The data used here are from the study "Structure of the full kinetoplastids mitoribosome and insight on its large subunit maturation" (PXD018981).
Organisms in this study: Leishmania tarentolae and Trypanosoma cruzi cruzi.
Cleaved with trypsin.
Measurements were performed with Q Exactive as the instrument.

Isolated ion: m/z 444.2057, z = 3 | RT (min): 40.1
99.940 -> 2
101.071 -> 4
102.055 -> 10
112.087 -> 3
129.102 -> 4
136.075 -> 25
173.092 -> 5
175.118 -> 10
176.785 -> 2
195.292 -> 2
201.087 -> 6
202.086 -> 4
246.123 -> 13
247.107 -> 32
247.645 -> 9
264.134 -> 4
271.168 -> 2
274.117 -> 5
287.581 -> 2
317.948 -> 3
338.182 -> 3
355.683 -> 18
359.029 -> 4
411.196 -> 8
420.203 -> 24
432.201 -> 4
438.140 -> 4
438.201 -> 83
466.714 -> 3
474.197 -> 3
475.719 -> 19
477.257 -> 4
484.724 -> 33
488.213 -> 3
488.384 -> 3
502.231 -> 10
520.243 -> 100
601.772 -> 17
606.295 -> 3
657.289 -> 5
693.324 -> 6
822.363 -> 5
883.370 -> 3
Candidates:
* QYAEESERYR, probability 99%
PTMs: none
Molecular formula: C56H83N17O21
Calculated monoisotopic mass: 1329.5949 Da
Error: +0.2 ppm
Intensity explained: 79%
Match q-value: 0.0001
Measured neutral mass: 1329.595 Da
Marked peaks: 101.07 [a1], 102.06 [imm(E)], 112.09 [imm(R-NH3)], 136.08 [imm(Y)], 173.09 [int(AE-CO)], 175.12 [y1], 201.09 [int(AE)], 247.65 [y3++], 264.13 [a2], 274.12 [b2-H2O], 338.18 [y2], 355.68 [y5++], 411.20 [y6-H2O++], 420.20 [y6++], 438.20 [prec-H2O+++], 474.20 [b4-H2O], 475.72 [y7-H2O++], 477.26 [y3-NH3], 484.72 [y7++], 488.21 [b8-H2O++], 520.24 [y8++], 601.77 [y9++], 606.30 [y4-NH3], 693.32 [y5-NH3]